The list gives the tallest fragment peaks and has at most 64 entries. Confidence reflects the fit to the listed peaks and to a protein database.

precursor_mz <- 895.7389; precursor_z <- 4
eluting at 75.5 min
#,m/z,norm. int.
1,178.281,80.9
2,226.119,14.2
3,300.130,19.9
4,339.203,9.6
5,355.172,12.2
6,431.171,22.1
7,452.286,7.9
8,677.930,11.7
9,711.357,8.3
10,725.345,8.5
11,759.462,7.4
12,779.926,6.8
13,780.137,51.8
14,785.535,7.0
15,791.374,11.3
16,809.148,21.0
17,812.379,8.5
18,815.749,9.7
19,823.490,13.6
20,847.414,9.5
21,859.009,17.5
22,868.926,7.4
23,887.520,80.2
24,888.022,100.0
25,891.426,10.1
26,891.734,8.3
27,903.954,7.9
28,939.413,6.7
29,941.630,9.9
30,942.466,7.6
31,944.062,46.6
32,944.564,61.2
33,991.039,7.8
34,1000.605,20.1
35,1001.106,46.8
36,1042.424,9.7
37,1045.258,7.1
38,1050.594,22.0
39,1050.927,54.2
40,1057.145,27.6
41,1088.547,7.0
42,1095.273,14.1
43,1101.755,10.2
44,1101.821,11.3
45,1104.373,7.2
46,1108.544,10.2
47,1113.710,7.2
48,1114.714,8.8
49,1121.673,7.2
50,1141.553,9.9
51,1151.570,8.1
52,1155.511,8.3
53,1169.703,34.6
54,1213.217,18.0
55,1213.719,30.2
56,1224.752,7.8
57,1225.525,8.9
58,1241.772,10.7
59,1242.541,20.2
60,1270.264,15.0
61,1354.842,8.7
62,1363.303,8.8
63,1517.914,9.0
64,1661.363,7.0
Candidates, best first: {"GNQMPDDVNALSPQIIIGAQYIQTAGVALGLKKR": "50%", "GNQMPDDVNALSPQIIIGAQYIQTAGVALGIKKR": "50%"}
The I/L forms fit the peaks equally well.
Observed mass: 3578.926 Da
Annotation (first sequence): 785.535 = y7 | 941.630 = y9 | 1113.710 = y11 | 1241.772 = y12 | 1354.842 = y13 | 677.930 = y13++ | 452.286 = y13+++ | 1517.914 = y14 | 759.462 = y14++ | 823.490 = y15++ | 859.009 = y16++ | 887.520 = y17++ | 944.062 = y18++ | 1000.605 = y19++ | 1057.145 = y20++ | 1169.703 = y22++ | 780.137 = y22+++ | 1213.217 = y23++ | 809.148 = y23+++ | 1050.594 = y30+++ | 300.130 = b3 | 431.171 = b4 | 1042.424 = b10 | 1155.511 = b11 | 1242.541 = b12 | 1224.752 = y12-NH3 | 1225.525 = b12-NH3 | 226.119 = int. PQ | 339.203 = int. PQI | 888.022 = y17++ isotope | 944.564 = y18++ isotope | 1001.106 = y19++ isotope | 1050.927 = y30+++ isotope | 1114.714 = y11 isotope | 1213.719 = y23++ isotope

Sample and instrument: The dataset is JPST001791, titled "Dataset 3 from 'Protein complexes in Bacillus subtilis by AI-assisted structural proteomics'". The sample material stems from Bacillus subtilis subsp. subtilis str. 168. The sample: strain: 168; material: cells, soluble proteome; treatment: in-cell crosslinking with DSSO; extract: crosslinked peptides enriched by cation exchange and size exclusion chromatography. The proteins were cleaved with trypsin. MS/MS acquired on Orbitrap Fusion Lumos.